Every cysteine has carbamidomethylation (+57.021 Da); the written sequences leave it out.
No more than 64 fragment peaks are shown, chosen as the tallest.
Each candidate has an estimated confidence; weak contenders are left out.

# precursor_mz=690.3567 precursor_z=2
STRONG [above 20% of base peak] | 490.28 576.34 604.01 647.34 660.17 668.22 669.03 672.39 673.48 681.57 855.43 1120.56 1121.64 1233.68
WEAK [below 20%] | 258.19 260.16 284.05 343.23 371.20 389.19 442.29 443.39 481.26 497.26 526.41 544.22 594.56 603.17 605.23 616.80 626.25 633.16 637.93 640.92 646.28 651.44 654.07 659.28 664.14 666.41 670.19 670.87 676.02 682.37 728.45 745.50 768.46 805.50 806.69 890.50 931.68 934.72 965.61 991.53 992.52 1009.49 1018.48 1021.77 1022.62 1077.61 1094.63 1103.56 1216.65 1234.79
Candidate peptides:
1) [Carbamyl]-GNFSWRVTEIK (more likely than not, 70%)
Neutral mass: 1378.699 Da
Marked peaks:
ion	m/z
y2	260.16
y3-H2O	371.20
y3	389.19
y4	490.28
precursor-H2O++	681.57
y6-NH3	728.45
y6	745.50
b7	890.50
y7	931.68
b8	991.53
b8 isotope	992.52
y8	1018.48
b9-NH3	1103.56
b9	1120.56
b9 isotope	1121.64
b10-NH3	1216.65
b10	1233.68
b10 isotope	1234.79

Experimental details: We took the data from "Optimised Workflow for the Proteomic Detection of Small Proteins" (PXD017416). Sample: Bacillus subtilis subsp. subtilis str. 168. Experimental condition: strain: 168 trp+; material: cells; extract: Lys-C digest; method: LTQ Orbitrap Elite, CID. MS2 fragmentation method: CID. Expect fragment mass errors of up to 0.5 m/z.